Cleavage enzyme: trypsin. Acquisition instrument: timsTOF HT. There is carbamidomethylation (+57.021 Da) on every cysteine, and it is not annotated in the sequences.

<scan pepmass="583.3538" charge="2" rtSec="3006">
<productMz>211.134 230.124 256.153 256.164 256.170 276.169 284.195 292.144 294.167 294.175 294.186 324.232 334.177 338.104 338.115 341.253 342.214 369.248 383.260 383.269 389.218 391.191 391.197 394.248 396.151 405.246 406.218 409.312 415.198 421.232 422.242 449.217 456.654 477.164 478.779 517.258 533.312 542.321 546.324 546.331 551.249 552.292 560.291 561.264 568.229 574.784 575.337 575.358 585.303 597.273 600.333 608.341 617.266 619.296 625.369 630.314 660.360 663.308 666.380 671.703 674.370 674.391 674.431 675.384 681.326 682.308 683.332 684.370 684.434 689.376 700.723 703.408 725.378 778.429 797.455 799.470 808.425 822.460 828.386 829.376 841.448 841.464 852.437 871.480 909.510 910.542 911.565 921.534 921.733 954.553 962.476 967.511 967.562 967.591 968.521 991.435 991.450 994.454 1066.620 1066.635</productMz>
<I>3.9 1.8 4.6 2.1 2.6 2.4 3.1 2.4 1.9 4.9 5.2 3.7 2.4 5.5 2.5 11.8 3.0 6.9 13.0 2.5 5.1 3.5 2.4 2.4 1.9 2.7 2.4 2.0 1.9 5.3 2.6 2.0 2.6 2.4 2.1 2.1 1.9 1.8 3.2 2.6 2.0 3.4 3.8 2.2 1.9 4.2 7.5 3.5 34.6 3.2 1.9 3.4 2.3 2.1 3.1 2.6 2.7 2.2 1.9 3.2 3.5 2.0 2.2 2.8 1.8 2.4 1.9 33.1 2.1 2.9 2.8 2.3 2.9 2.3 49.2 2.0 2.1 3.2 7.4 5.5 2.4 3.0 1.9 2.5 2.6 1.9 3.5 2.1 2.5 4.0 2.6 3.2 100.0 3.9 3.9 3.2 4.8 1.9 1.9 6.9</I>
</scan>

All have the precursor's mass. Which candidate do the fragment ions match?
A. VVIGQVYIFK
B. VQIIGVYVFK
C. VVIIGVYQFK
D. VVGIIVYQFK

The answer is D.

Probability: 0.99
Ion assignments:
| m/z | ion |
|---|---|
| 256.16 | b3 |
| 276.17 | y2-H2O |
| 284.20 | GII internal |
| 294.19 | y2 |
| 334.18 | y5-NH3++ |
| 341.25 | a4 |
| 369.25 | b4 |
| 391.20 | VYQ internal |
| 422.24 | y3 |
| 585.30 | y4 |
| 684.37 | y5 |
| 797.46 | y6 |
| 910.54 | y7 |
| 967.56 | y8 |
| 1066.64 | y9 |